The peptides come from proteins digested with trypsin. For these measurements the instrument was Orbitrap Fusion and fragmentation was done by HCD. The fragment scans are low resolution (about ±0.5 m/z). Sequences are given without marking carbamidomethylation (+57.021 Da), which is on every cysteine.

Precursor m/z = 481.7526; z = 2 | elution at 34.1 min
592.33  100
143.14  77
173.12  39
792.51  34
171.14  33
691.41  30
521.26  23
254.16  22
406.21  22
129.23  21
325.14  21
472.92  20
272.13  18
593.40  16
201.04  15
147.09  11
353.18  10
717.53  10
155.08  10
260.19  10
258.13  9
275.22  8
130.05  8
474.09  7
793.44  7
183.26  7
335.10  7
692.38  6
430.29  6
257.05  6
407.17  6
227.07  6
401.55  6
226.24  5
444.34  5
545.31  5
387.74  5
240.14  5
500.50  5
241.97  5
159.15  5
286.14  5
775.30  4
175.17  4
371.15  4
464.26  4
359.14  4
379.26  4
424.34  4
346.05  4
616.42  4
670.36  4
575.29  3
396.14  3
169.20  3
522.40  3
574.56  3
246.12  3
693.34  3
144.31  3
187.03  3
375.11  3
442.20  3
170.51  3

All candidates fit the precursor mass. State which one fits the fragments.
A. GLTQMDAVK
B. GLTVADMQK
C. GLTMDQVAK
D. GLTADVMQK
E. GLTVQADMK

GLTVADMQK, option B. Ion types: b and y; matched: 8 for A, 12 for B, 6 for C, 8 for D and 9 for E.

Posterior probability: 99%
Annotated peaks: 143.14 a2 | 147.09 y1 | 171.14 b2 | 254.16 b3-H2O | 258.13 y2-NH3 | 272.13 b3 | 275.22 y2 | 353.18 b4-H2O | 406.21 y3 | 407.17 y3 isotope | 424.34 b5-H2O | 442.20 b5 | 472.92 prec-H2O++ | 521.26 y4 | 522.40 y4 isotope | 575.29 y5-NH3 | 592.33 y5 | 593.40 y5 isotope | 670.36 b7-H2O | 691.41 y6 | 692.38 y6 isotope | 792.51 y7 | 793.44 y7 isotope